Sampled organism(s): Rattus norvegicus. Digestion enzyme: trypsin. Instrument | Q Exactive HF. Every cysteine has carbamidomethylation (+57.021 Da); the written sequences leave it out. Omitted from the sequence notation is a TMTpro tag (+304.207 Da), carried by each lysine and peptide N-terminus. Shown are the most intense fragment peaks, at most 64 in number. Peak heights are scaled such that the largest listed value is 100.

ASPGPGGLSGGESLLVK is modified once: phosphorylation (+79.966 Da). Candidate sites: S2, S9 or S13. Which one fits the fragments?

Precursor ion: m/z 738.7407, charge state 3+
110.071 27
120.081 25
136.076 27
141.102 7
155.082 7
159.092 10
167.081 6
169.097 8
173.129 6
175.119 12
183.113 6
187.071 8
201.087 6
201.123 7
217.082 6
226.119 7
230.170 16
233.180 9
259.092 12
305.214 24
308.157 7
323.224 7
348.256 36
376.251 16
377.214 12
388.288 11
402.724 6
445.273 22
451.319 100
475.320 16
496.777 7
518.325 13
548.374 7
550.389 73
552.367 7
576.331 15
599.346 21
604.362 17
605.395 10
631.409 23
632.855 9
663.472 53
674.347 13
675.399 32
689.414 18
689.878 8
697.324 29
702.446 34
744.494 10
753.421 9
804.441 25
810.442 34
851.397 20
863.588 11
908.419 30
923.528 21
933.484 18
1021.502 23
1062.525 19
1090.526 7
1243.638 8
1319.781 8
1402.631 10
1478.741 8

Site = S2; peptide = AS(+79.97)PGPGGLSGGESLLVK. The site that agrees with b4 at 697.324, b7 at 908.419 and b8 at 1021.502 is S2 and not S9. The observation of b4 at 697.324, b7 at 908.419 and b8 at 1021.502 is consistent with S2 and inconsistent with S13.

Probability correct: 0.99
Matched peaks: y1 at 451.319, y2 at 550.389, y3 at 663.472, a1 at 348.256, b7-H3PO4 at 810.442, b7 at 908.419, b4 at 697.324, intact tag at 305.214, b8 at 1021.502, b2-H3PO4 at 445.273, b4-H3PO4 at 599.346, b8-H3PO4 at 923.528, b6 at 851.397, b1 at 376.251, y5 at 863.588, b6-H3PO4 at 753.421, int. GE at 187.071, int. PG at 155.082, b9-H2O at 1090.526, int. LS at 201.123, int. ES at 217.082, int. LS-CO at 173.129, int. LS-H2O at 183.113